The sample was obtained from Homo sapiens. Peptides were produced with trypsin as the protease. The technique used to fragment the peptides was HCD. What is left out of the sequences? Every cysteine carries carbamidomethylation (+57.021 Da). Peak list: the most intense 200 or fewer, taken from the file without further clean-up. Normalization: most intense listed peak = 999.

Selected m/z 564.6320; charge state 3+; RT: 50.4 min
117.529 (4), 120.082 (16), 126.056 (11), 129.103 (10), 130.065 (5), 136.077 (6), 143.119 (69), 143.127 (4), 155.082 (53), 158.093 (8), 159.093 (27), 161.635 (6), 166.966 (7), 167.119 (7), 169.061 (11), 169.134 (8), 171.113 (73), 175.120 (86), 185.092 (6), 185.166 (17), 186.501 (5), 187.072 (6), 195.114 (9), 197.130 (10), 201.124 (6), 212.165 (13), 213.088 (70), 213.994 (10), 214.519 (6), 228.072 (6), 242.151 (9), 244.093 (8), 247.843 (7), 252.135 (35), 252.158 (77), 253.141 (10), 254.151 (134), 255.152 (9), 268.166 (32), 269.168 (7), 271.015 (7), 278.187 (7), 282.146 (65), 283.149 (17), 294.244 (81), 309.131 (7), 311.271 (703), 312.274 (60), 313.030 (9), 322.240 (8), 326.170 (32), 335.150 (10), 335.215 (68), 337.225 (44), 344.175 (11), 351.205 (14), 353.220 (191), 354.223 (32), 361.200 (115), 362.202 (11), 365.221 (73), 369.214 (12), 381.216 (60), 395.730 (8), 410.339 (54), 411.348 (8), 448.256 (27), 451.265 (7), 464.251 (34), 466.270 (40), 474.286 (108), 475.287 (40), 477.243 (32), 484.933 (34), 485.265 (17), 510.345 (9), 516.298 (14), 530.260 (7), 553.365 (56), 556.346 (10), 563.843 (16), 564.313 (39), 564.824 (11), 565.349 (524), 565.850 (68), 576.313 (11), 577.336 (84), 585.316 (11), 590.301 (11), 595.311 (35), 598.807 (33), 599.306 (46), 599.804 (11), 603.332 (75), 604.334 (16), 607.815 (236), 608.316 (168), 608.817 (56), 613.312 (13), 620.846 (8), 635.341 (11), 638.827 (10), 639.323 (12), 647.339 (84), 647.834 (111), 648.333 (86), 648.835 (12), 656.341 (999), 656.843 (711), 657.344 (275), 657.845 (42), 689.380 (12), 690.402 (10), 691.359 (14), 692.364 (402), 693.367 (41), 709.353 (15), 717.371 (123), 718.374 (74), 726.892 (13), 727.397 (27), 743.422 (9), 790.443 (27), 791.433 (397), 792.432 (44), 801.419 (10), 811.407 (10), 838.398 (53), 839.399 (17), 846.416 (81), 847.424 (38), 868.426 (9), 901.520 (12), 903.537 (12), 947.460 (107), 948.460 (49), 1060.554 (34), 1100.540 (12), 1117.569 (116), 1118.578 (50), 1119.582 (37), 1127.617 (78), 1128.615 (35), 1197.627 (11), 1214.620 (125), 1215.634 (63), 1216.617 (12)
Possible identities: {"[-17.0265]-QGIVPPGLTENELWR": 0.99}
Mods: cyclisation to pyroglutamate on the N-terminus; Molecular formula: C77H118N20O23; Mass error: +3.7 ppm; Share of listed intensity explained: 59%; Bond coverage: 13 of 14; Organism: Homo sapiens; Neutral mass: 1690.874 Da
Fragment assignments: y1 = 175.12, y2 = 361.20, y3 = 474.29, y4 = 603.33, y5 = 717.37, y6 = 846.42, y7 = 947.46, y8 = 1060.55, y9 = 1117.57, y10 = 1214.62, y10^2+ = 607.82, y11^2+ = 656.34, b2 = 169.06, b3 = 282.15, b4 = 381.22, y1-NH3 = 158.09, y2-NH3 = 344.18, y4-H2O = 585.32, y9-NH3 = 1100.54, y10-H2O^2+ = 598.81, y10-NH3^2+ = 599.31, y11-H2O^2+ = 647.34, y11-NH3^2+ = 647.83, a3 = 254.15, a4 = 353.22, int(GI-CO) = 143.12, int(PG) = 155.08, int(PP-CO) = 167.12, int(VP-CO) = 169.13, int(GI) = 171.11, int(PP) = 195.11, int(VP) = 197.13, int(EN) = 244.09, int(PPG) = 252.14, int(PGL) = 268.17, int(VPPG) = 351.21, int(PPGL) = 365.22, int(PGLT) = 369.21, int(PPGLT) = 466.27, int(PPGLTE) = 595.31, Imm-W = 159.09, int(PPG) 13C = 253.14, a3 13C = 255.15, int(PGL) 13C = 269.17, b3 13C = 283.15, a4 13C = 354.22, y2 13C = 362.20, y3 13C = 475.29, y10-NH3^2+ 13C = 599.80, y4 13C = 604.33, y10^2+ 13C = 608.32, y10^2+ 13C2 = 608.82, y11-NH3^2+ 13C = 648.33, y11-NH3^2+ 13C2 = 648.84, y11^2+ 13C = 656.84, y11^2+ 13C2 = 657.34, y11^2+ 13C3 = 657.85, y5 13C = 718.37, y6 13C = 847.42, y7 13C = 948.46, y9 13C = 1118.58, y9 13C2 = 1119.58, y10 13C = 1215.63